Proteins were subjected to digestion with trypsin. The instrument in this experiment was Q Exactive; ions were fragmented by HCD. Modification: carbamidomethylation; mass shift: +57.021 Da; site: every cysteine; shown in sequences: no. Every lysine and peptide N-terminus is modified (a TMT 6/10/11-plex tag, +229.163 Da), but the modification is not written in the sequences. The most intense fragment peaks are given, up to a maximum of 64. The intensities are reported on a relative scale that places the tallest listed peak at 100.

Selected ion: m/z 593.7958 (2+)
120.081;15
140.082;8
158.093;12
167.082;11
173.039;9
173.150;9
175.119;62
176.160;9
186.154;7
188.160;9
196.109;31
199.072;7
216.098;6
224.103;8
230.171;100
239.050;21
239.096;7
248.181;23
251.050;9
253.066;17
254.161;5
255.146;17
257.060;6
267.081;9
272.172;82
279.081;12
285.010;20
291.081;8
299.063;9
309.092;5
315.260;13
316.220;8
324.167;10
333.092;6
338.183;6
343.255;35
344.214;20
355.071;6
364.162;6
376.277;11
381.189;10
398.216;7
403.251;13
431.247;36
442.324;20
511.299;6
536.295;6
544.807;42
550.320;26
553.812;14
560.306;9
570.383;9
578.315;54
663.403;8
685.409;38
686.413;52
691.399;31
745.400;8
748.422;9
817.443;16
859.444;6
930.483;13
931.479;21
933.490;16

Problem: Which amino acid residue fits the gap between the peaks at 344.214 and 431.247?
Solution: It works out to 87.033, which fits serine (S) (residue mass 87.032).

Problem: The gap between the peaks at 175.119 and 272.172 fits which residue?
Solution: The gap equals 97.053 and corresponds to proline (P), which has a residue mass of 97.053.

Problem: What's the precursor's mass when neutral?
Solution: Subtract 1.00728 from the m/z and multiply the result by 2: 1185.577 Da.

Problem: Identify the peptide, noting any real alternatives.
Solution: NSFLGS(+79.97)PR (prob. 0.99)

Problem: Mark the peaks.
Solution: 175.12 -> y1 | 272.17 -> y2 | 344.21 -> b1 | 431.25 -> b2 | 578.32 -> b3 | 691.40 -> b4 | 748.42 -> b5 | 158.09 -> y1-NH3 | 254.16 -> y2-H2O | 255.15 -> y2-NH3 | 398.22 -> y4-H3PO4 | 511.30 -> y5-H3PO4 | 745.40 -> y7-H3PO4 | 560.31 -> b3-H2O | 817.44 -> b6-H3PO4 | 316.22 -> a1 | 403.25 -> a2 | 550.32 -> a3 | 663.40 -> a4 | 544.81 -> precursor-H3PO4 2+ | 120.08 -> F immonium | 230.17 -> intact tag

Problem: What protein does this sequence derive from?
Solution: Serine/threonine-protein kinase BRSK1 (Brsk1, Q5RJI5), residues 558 to 565 (other genes whose proteins hold it: 1).

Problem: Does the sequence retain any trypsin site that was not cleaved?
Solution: It has none.

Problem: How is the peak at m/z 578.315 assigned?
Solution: The signal at m/z 578.315 is annotated b3: the first 3 residues (NSF), charge 1+.

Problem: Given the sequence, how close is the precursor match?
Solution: By calculation the m/z is 593.7946, which means an error of +2.0 ppm.